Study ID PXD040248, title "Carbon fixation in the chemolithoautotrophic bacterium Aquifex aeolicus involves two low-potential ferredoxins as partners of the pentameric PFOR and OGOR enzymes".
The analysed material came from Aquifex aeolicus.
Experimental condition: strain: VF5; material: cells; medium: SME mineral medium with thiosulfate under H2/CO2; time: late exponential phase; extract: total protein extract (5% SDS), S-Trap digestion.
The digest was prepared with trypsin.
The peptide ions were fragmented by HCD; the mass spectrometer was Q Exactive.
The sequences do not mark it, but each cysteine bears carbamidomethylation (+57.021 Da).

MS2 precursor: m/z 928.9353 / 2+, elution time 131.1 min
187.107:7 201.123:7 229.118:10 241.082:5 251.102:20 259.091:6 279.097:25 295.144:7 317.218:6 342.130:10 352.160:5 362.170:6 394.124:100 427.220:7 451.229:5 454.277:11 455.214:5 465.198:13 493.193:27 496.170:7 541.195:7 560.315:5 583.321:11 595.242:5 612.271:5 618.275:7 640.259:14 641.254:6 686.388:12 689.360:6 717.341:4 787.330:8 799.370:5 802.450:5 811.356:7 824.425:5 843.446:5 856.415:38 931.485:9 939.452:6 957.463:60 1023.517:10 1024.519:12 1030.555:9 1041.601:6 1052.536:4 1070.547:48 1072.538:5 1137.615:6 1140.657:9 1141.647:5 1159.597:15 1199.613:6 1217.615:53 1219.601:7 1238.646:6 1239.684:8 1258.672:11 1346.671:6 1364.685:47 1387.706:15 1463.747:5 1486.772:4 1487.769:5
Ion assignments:
317.22: y3
454.28: y4
583.32: y5
856.42: y8
957.46: y9
1070.55: y10
1217.62: y11
1364.69: y12
1463.75: y13
279.10: b2
394.12: b3
493.19: b4
640.26: b5
787.33: b6
939.45: y9-H2O
1052.54: y10-H2O
1199.61: y11-H2O
1346.67: y12-H2O
251.10: a2
465.20: a4
295.14: int FF
362.17: int DVF
Best candidate: DYDVFFLTGTDEHGLK 99%
Modifications: none; Chemical formula: C85H121N19O28; Matched intensity: 63%; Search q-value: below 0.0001; Protein: Methionine--tRNA ligase (metG, O67298); Residues: 42-57; Species: Aquifex aeolicus